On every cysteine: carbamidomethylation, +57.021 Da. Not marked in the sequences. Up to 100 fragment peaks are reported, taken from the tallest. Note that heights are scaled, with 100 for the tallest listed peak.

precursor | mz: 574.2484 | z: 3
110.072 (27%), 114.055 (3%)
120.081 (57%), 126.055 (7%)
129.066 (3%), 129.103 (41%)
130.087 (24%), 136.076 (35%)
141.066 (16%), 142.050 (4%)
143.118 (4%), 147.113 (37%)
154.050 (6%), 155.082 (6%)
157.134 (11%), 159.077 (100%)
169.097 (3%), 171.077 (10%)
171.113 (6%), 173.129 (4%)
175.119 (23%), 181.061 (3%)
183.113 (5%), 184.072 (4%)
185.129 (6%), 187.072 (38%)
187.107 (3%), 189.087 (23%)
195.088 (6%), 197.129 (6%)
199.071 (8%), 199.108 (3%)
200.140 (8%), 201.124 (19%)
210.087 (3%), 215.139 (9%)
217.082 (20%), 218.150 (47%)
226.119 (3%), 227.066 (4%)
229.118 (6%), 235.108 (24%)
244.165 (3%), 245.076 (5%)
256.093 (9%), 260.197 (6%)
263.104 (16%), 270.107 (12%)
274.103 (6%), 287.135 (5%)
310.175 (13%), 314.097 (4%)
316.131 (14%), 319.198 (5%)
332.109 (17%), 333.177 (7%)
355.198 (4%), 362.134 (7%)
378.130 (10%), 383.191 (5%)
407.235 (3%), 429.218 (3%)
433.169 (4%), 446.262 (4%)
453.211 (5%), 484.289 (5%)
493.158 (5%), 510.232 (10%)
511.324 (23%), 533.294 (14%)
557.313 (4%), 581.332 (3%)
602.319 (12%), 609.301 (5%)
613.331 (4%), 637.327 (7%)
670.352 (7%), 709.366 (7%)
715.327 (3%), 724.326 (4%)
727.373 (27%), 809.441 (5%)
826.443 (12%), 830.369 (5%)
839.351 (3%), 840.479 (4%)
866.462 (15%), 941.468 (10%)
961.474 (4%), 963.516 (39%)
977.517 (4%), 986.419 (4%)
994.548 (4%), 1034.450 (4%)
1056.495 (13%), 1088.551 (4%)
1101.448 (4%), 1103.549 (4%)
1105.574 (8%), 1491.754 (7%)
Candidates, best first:
1) DASEDFDDVGHSLDAK - 99%
Formula: C71H105N19O31
Monoisotopic mass: 1719.7224 Da
Precursor error: +0.6 ppm
Matched intensity: 59%
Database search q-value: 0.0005
Stretches of unproven order: D1-A2, E4-F6
Peaks accounted for:
mz,ion
110.072,imm. H
120.081,imm. F
129.103,y(1)-H2O
130.087,y(1)-NH3
147.113,y(1)
159.077,a(2)
187.072,b(2)
189.087,int SE-CO
195.088,int GH
199.071,int SE-H2O
200.140,y(2)-H2O
201.124,y(2)-NH3
217.082,int SE
218.150,y(2)
227.066,int ED-H2O
229.118,int LD
235.108,int DF-CO
245.076,int ED
256.093,b(3)-H2O
263.104,int DF
274.103,b(3)
314.097,int SED-H2O
332.109,int SED
333.177,y(3)
378.130,int DFD
446.262,y(4)
453.211,int HSLD
493.158,int DFDD
533.294,y(5)
670.352,y(6)
709.366,y(7)-H2O
724.326,y(13)++
727.373,y(7)
826.443,y(8)
941.468,y(9)
1056.495,y(10)

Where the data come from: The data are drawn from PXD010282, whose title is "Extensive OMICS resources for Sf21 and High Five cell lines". Species listed for the study: Spodoptera frugiperda and Trichoplusia ni. Conditions of this sample: strain: Sf21; material: cells; extract: tryptic peptides, high pH reversed-phase prefractionated; method: MaxQuant Andromeda peak list, HCD FTMS. The protein sample was treated with trypsin for digestion. Fragment peaks have been charge-reduced to 1+ wherever their charge could be determined.